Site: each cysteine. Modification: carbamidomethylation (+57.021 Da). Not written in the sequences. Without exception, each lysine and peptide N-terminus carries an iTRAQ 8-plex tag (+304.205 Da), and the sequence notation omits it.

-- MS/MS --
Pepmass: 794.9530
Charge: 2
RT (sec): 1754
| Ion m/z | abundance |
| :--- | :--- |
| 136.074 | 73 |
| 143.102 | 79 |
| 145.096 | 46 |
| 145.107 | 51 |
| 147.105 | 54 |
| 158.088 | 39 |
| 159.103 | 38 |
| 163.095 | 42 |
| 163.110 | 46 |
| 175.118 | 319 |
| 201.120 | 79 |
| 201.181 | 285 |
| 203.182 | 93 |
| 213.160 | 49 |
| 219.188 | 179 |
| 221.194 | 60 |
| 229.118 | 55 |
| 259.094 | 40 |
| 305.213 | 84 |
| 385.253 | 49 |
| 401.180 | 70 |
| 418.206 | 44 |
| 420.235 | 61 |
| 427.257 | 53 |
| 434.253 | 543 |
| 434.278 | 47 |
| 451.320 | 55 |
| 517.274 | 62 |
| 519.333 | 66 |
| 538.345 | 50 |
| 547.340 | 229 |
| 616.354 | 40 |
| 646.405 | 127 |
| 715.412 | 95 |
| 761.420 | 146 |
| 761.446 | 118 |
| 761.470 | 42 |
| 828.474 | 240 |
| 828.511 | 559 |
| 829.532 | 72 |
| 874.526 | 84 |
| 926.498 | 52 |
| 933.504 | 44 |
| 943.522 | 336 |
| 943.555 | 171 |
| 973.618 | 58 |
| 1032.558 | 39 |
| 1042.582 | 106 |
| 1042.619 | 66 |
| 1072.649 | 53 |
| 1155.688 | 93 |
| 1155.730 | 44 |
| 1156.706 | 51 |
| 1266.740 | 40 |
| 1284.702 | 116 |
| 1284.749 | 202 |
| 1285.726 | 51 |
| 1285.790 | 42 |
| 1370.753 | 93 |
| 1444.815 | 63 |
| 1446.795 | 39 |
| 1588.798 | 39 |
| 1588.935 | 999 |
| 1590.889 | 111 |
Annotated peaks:
y1 175.118
y4 418.206
y5 517.274
y7 715.412
y9 943.522
y10 1042.582
y11 1155.688
b1 434.253
b2 547.340
b3 646.405
b4 761.446
b5 874.526
b7 1072.649
y4-NH3 401.180
y9-NH3 926.498
int VN[Deamidated]LV 427.257
whole tag 305.213
Suggested sequence: ELVN[Deamidated]LVVVAGDR
Confidence in the match: probable, 95%
Modifications: deamidation on N4
Molecular formula: C63[13C]7H121N18[15N]O22
Precursor error: -14.1 ppm
Cleavages seen: 8 of 11
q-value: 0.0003
Neutral mass: 1587.891 Da

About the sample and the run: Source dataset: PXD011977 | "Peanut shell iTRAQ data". Sample organism: Arachis hypogaea. Sample details: run type: fraction series; material: shell; extract: high-pH reversed-phase peptide fraction; itraq channels: mixed treatment conditions. The digestion used trypsin. Tandem mass spectra were obtained on TripleTOF 5600.